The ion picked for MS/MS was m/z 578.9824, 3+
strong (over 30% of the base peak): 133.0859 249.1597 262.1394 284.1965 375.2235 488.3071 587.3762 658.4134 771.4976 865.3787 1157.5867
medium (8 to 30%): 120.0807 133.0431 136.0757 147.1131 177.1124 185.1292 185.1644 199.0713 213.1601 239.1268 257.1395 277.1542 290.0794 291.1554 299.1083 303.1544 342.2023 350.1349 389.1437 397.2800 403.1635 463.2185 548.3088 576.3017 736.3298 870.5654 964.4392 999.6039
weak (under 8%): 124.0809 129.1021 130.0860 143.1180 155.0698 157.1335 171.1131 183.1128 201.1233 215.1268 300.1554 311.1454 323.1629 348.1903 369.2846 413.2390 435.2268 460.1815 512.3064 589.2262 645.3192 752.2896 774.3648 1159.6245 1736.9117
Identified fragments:
658.4134 → y6
771.4976 → y7
587.3762 → y5
488.3071 → y4
375.2235 → y3
249.1597 → a2
262.1394 → y2
284.1965 → int VLA
865.3787 → b7
136.0757 → imm. Y
463.2185 → b4
576.3017 → b5
277.1542 → b2
870.5654 → y8
133.0431 → imm. C(cam)
290.0794 → int C[Carbamidomethyl]E
397.2800 → int LAVL
999.6039 → y9
548.3088 → a5
147.1131 → y1
736.3298 → b6
964.4392 → b8
403.1635 → int IC[Carbamidomethyl]E
342.2023 → int EVL
185.1292 → int LA
350.1349 → int YAD
185.1644 → int VL-CO
213.1601 → int VL
129.1021 → y1-H2O
171.1131 → int AV
157.1335 → int LA-CO
435.2268 → a4
143.1180 → int AV-CO
413.2390 → int EVLA
300.1554 → int ADI
130.0860 → y1-NH3
348.1903 → b3
Candidate: LYADIC[Carbamidomethyl]EVLAVLLDK, probability 99%
PTMs: carbamidomethylation on C6
Formula: C79H131N17O24S
Monoisotopic mass: 1733.9274 Da
Precursor mass error: -1.1 ppm
Bond coverage: 13 of 14
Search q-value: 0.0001
Observed mass: 1733.925 Da
Stretches of unproven order: L1-Y2

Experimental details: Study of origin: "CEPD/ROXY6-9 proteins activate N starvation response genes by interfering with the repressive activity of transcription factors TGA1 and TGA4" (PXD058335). Biological source: Arabidopsis thaliana. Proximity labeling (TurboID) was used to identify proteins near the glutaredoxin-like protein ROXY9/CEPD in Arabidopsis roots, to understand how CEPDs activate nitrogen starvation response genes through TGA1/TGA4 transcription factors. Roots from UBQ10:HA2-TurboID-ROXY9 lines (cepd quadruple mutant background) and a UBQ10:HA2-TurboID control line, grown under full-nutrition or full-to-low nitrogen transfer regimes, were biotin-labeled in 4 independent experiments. Experimental condition: strain: Col-0; material: root; treatment: biotin 150 µM, 1 h; extract: streptavidin pull-down of biotinylated proteins. Digestion was done with trypsin. For these measurements the instrument was Q Exactive HF. Processing: isotope clusters collapsed and converted to charge 1; other peaks left as measured.